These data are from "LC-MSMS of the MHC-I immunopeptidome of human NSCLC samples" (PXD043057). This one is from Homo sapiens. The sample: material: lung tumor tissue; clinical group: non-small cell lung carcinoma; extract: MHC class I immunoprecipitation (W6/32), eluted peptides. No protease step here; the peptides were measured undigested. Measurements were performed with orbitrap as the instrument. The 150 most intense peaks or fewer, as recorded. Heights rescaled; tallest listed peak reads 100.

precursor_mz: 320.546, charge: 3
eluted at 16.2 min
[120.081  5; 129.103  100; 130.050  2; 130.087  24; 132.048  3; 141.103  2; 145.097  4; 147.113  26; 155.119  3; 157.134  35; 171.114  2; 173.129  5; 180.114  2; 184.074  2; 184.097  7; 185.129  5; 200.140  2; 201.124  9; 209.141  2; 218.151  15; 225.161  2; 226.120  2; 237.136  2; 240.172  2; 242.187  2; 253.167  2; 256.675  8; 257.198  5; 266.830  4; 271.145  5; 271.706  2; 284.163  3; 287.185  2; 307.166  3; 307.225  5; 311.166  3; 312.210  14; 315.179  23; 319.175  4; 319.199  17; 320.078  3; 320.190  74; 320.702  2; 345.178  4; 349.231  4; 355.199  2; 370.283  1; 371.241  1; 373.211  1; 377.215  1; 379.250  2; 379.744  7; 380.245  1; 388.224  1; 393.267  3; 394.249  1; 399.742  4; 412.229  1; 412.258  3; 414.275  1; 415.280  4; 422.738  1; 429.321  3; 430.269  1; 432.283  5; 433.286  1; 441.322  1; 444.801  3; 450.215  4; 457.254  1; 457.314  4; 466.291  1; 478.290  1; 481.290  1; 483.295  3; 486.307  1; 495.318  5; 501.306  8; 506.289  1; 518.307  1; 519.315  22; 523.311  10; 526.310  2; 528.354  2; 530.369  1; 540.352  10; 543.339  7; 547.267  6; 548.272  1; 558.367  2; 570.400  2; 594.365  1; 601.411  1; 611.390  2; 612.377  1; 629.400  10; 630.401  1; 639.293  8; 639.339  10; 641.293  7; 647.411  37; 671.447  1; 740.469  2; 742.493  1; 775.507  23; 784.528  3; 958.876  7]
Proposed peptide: ALKKSLTAK (98%)
Chemical formula: C43H82N12O12; Theoretical neutral mass: 958.6175 Da; Backbone bonds with an ion: 7 of 8; Protein match: COMM domain-containing protein 7 (COMMD7, Q86VX2); Residues: 82-90; Order not fixed by the main ion series: L6-T7
Assigned peaks: 147.113 y1+ | 218.151 y2+ | 432.283 y4+ | 519.315 y5+ | 647.411 y6+ | 775.507 y7+ | 444.801 y8++ | 185.129 b2+ | 441.322 b4+ | 528.354 b5+ | 129.103 y1-H2O+ | 130.087 y1-NH3+ | 200.140 y2-H2O+ | 201.124 y2-NH3+ | 414.275 y4-H2O+ | 501.306 y5-H2O+ | 629.400 y6-H2O+ | 379.250 y7-H2O++ | 379.744 y7-NH3++ | 157.134 a2+ | 242.187 int. LK | 257.198 int. KK | 370.283 int. LKK | 373.211 int. SLTA | 430.269 int. KSLT | 457.314 int. LKKS | 380.245 y7-NH3++ isotope | 433.286 y4+ isotope | 630.401 y6-H2O+ isotope